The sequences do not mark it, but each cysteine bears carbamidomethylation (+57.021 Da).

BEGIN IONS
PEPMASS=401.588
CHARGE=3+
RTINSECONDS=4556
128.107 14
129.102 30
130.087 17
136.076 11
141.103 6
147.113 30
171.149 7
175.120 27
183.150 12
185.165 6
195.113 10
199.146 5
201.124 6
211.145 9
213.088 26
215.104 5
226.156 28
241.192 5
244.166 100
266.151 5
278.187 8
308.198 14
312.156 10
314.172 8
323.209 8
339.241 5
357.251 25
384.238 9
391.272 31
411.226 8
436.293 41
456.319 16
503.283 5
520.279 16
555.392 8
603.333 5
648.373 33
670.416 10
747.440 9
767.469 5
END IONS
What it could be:
1. KPPLPDVVLPK, 0.99
Modifications: none | Formula: C58H99N13O14 | Monoisotopic mass: 1201.7434 Da | Intensity explained: 79% | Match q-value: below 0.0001 | From protein: 4-nitrophenylphosphatase (A0A8R1WQR9) | Taxon: Bombyx mori | Measured neutral mass: 1201.742 Da
Identified fragments:
ion	m/z
y1	147.11
y2	244.17
y3	357.25
y4	456.32
y5	555.39
y6	670.42
y7	767.47
y7^2	384.24
b2	226.16
b3	323.21
b4	436.29
b6	648.37
b7	747.44
y1-H2O	129.10
y1-NH3	130.09
y3-H2O	339.24
internal VV-CO	171.15
internal PL-CO	183.15
internal PP	195.11
internal VV	199.15
internal PL	211.15
internal PD	213.09
internal DV	215.10
internal PPL	308.20
internal PDV	312.16
internal DVV	314.17
internal PDVV	411.23
internal PPLPD	520.28

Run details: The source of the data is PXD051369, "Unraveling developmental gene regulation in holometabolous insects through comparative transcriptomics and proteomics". Organism of origin: Bombyx mori. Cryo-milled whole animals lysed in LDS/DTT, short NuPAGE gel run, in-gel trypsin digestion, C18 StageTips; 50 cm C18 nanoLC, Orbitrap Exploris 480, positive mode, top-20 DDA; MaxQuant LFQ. Sample details: material: whole animal; time: pupa, day 3 post-pupation; stage: pupa. The peptides result from digestion with trypsin. The measurements used Orbitrap Exploris 480 as the mass spectrometer and HCD for fragmentation.